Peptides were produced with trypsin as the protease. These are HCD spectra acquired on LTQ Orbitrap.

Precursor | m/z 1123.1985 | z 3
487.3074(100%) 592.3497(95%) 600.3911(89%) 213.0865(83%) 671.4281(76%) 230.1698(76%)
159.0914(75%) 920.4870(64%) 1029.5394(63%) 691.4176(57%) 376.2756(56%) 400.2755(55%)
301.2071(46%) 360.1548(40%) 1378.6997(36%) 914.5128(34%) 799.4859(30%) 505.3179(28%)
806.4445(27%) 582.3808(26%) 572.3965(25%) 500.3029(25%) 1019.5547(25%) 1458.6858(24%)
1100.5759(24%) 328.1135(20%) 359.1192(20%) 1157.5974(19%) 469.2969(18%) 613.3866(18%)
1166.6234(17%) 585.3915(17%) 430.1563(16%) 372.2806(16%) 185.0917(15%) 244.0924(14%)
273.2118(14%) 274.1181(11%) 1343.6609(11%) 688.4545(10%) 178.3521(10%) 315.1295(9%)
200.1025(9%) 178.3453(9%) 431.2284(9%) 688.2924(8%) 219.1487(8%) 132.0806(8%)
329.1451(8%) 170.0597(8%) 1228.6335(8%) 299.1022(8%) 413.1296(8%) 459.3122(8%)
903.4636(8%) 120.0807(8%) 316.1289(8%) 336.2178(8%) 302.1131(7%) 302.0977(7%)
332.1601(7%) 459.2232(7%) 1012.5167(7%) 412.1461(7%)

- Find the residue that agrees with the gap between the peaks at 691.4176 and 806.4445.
  The match is aspartate (D): gap 115.0269, residue mass 115.0269.

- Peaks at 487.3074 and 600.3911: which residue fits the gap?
  The separation is 113.0837, consistent with leucine or isoleucine (L/I) at residue mass 113.0841.

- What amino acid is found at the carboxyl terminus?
  K, that is, lysine.

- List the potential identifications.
  * (+229.16)-AVSIAQDDAGADDWETDPDFVNDVSEK(+229.16) | 0.99

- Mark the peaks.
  {"376.2756": "y1", "505.3179": "y2", "592.3497": "y3", "691.4176": "y4", "806.4445": "y5", "920.4870": "y6", "1019.5547": "y7", "1166.6234": "y8", "1378.6997": "y10", "301.2071": "b1", "400.2755": "b2", "487.3074": "b3", "600.3911": "b4", "671.4281": "b5", "799.4859": "b6", "914.5128": "b7", "1029.5394": "b8", "1100.5759": "b9", "1157.5974": "b10", "1228.6335": "b11", "1343.6609": "b12", "1458.6858": "b13", "903.4636": "y6-NH3", "469.2969": "b3-H2O", "582.3808": "b4-H2O", "1012.5167": "b8-NH3", "273.2118": "a1", "372.2806": "a2", "459.3122": "a3", "572.3965": "a4", "185.0917": "int(DP-CO)", "200.1025": "int(AQ)", "213.0865": "int(DP)", "244.0924": "int(QD)", "274.1181": "int(DW-CO)", "302.0977": "int(DDA)", "302.1131": "int(DW)", "315.1295": "int(AQD)", "316.1289": "int(WE)", "328.1135": "int(DPD)", "329.1451": "int(VND)", "359.1192": "int(QDD)", "360.1548": "int(PDF)", "430.1563": "int(AQDD)", "459.2232": "int(PDFV)", "688.2924": "int(PDFVND)", "120.0807": "F immonium", "159.0914": "W immonium", "230.1698": "intact tag"}

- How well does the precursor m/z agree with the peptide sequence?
  The theoretical m/z is 1123.2000, which gives an error of -1.3 ppm.